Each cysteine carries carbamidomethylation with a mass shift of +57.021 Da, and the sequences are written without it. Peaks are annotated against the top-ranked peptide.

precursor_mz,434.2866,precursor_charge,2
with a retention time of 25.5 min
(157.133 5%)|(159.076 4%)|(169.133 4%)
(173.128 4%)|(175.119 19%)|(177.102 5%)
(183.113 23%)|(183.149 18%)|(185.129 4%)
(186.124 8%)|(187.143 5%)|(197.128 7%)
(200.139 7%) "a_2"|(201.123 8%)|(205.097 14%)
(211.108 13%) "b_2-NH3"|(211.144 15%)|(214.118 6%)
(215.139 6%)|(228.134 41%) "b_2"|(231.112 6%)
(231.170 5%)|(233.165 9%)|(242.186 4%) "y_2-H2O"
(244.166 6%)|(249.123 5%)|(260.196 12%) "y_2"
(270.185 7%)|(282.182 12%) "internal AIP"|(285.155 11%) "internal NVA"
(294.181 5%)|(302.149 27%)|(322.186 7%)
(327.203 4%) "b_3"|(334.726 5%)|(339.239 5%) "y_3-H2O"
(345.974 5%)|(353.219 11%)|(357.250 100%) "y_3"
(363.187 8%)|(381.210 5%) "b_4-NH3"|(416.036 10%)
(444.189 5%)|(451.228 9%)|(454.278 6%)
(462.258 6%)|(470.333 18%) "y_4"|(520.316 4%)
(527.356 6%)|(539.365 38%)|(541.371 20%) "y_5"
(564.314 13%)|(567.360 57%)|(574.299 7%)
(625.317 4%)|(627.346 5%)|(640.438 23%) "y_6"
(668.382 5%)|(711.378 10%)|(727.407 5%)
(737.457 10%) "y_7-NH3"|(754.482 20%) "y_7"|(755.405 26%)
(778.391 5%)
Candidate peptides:
#1 LNVAIPLK (confidence 0.99)
Modifications: none | Calculated mass: 866.5589 Da | Explained intensity: 39% | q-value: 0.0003 | Observed mass: 866.559 Da | Residues whose order the peaks leave open: L7-K8

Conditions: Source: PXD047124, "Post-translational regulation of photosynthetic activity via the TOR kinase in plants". Species of origin: Nicotiana benthamiana. Conditions of this sample: material: leaf; treatment: biotin labelling; extract: streptavidin enrichment of biotinylated proteins. Digestion protease: trypsin. The spectra come from Q Exactive, and fragmentation was by HCD.